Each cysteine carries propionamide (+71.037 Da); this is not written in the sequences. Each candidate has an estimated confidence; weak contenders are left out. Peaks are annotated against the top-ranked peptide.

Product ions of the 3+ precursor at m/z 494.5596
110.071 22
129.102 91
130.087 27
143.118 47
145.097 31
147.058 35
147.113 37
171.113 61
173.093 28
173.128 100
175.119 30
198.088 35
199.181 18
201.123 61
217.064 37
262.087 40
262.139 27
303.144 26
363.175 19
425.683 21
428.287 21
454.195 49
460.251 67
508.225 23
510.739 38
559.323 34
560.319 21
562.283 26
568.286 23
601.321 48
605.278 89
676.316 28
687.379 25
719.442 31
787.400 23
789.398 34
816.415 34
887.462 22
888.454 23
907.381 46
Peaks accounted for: 508.225 is y4+; 605.278 is y5+ +P; 303.144 is y5++; 676.316 is y6+ +A; 425.683 is y7++ +C; 907.381 is y8+ +G; 454.195 is y8++; 510.739 is y9++ +L; 262.087 is b2+ +M(+15.99)N; 198.088 is b2-CH4SO+; 363.175 is internal PHQ; 110.071 is imm. H
Proposed sequence: M(+15.99)NSLLGCAPHQHS
Confidence: 99%
Molecular formula: C60H96N20O20S2
Precursor mass error: +1.2 ppm
Bond coverage: 7 of 12
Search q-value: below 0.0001
Taxon: Bos taurus
Observed mass: 1480.657 Da
Order not fixed by the main ion series: M1-N2, S3-L4, H10-S13
Probable second peptide in the scan: VAEQVGIDR [z=2] - 171.113 is b2+; 175.119 is y1+; 460.251 is y4+; 559.323 is y5+; 687.379 is y6+; 816.415 is y7+; 887.462 is y8+

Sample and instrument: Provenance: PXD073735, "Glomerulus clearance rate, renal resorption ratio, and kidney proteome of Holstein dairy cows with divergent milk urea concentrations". In terms of species, the sample is from Bos taurus. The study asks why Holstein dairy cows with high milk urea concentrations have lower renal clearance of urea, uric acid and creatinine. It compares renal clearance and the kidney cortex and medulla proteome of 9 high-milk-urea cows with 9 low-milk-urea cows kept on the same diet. Experimental condition: strain: German Holstein; material: kidney cortex and medulla; medium: total mixed ration, 15% crude protein. enzyme=trypsin. Spectra from Q Exactive HF.